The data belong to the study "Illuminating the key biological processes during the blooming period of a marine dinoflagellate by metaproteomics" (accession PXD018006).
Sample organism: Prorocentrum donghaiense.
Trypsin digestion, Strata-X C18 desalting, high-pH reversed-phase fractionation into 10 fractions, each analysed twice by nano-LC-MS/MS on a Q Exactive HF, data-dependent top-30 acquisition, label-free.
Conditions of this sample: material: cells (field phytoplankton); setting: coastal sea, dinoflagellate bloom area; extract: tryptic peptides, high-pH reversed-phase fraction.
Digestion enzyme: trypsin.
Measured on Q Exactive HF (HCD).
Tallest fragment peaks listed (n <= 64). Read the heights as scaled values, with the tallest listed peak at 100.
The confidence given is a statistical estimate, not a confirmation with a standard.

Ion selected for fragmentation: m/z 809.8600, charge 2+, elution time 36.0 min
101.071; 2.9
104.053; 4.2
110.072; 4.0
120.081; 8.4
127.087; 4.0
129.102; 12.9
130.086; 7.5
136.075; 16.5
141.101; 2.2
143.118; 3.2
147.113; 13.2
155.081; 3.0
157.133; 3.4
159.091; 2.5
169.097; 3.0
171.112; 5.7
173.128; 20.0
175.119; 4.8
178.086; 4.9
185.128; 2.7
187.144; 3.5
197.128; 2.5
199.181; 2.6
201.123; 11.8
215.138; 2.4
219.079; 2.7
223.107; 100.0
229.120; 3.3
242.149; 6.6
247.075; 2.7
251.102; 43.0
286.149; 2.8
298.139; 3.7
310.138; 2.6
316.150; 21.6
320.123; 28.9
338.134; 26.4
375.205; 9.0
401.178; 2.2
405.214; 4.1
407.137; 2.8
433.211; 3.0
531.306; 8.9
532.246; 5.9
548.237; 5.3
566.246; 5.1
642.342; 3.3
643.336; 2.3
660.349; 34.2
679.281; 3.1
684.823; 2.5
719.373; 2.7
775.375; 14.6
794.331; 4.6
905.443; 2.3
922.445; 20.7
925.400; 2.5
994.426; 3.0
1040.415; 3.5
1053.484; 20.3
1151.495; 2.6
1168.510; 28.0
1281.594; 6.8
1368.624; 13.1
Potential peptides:
#1 SYSLDMFDERPMK (90%)
PTMs: none
Chemical formula: C70H107N17O23S2
Calculated monoisotopic mass: 1617.7167 Da
Intensity explained: 84%
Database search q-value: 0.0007
Observed mass: 1617.705 Da
Residues whose order the peaks leave open: S1-Y2, P11-M12
Peak annotations: Imm-M 104.053, Imm-F 120.081, y1-H2O 129.102, y1-NH3 130.086, Imm-Y 136.075, y1 147.113, SL-CO internal 173.128, SL internal 201.123, DM-CO internal 219.079, a2 223.107, LD internal 229.120, DM internal 247.075, b2 251.102, ER internal 286.149, SLD-H2O internal 298.139, a3 310.138, SLD internal 316.150, b3-H2O 320.123, b3 338.134, y3 375.205, DER internal 401.178, b4-H2O 433.211, y4 531.306, b5-H2O 548.237, b5 566.246, y5-H2O 642.342, y5 660.349, y11++ 684.823, y6 775.375, y7 922.445, y8 1053.484, y9-NH3 1151.495, y9 1168.510, y10 1281.594, y11 1368.624